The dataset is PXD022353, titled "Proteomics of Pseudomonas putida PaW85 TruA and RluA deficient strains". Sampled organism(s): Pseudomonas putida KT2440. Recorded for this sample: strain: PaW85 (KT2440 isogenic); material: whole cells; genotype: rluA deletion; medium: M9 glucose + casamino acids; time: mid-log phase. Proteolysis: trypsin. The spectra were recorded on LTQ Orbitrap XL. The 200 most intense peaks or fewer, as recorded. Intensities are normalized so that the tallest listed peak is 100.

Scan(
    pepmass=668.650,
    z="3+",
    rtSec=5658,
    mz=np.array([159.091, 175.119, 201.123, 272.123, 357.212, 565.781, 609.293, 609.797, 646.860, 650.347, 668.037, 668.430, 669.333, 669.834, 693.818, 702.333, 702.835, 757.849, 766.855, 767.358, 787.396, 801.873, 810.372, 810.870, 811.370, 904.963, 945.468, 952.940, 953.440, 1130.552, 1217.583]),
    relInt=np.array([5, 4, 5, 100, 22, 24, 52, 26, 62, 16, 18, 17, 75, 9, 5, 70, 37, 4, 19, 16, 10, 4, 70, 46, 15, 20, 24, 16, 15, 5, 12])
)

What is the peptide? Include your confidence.
VGDLSEWSGQGTHTTTTAR, 99%

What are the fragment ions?
m/z 272.123: b3
m/z 702.333: y13²⁺
m/z 810.372: y15²⁺
m/z 609.293: y12²⁺
m/z 810.870: y15²⁺ M+1
m/z 702.835: y13²⁺ M+1
m/z 609.797: y12²⁺ M+1
m/z 945.468: y9
m/z 565.781: y11²⁺
m/z 766.855: y14²⁺
m/z 650.347: y6
m/z 767.358: y14²⁺ M+1
m/z 952.940: y18²⁺
m/z 953.440: y18²⁺ M+1
m/z 811.370: y15²⁺ M+2
m/z 1217.583: y12
m/z 787.396: y7
m/z 201.123: internal LS
m/z 159.091: Imm-W
m/z 693.818: y13-NH3²⁺
m/z 1130.552: y11
m/z 175.119: y1
m/z 757.849: y14-H2O²⁺

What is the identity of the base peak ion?
The annotation at m/z 272.123 is b3, which stands for the first 3 residues (VGD), charge 1+.

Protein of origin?
Small ribosomal subunit biogenesis GTPase RsgA (rsgA, Q88DC4), residues 238 to 256.

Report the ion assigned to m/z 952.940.
m/z 952.940 corresponds to y18²⁺, i.e. the last 18 residues (GDLSEWSGQGTHTTTTAR), charge 2+.